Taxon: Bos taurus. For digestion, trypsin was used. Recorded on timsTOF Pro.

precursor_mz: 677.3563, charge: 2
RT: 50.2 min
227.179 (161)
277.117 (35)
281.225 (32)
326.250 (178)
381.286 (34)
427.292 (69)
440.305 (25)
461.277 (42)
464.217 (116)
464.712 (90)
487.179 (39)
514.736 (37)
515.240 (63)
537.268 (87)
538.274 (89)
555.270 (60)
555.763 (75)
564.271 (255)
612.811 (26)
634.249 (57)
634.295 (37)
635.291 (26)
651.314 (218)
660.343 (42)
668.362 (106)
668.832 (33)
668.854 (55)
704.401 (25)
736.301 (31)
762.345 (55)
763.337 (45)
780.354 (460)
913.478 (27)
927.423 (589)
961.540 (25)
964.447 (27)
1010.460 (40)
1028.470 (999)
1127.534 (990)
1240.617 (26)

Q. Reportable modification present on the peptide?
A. Nope.

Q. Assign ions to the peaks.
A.
y8+: 1028.47
y9+: 1127.53
y7+: 927.42
y6+: 780.35
y9++: 564.27
y5+: 651.31
b2+: 227.18
y7++: 464.22
precursor-H2O++: 668.36
y4+: 537.27
y9-NH3++: 555.76
b4+: 427.29
y9-H2O++: 555.27
y6-H2O+: 762.35
y6-NH3+: 763.34
int(IVTF): 461.28
y8-H2O+: 1010.46
int(ENNE): 487.18
y5-NH3+: 634.30
y8++: 514.74
int(FE): 277.12
precursor-NH3++: 668.83
b8-H2O+: 913.48
y10+: 1240.62

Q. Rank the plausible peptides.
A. LIVTFENNEFK
Conf.: 99%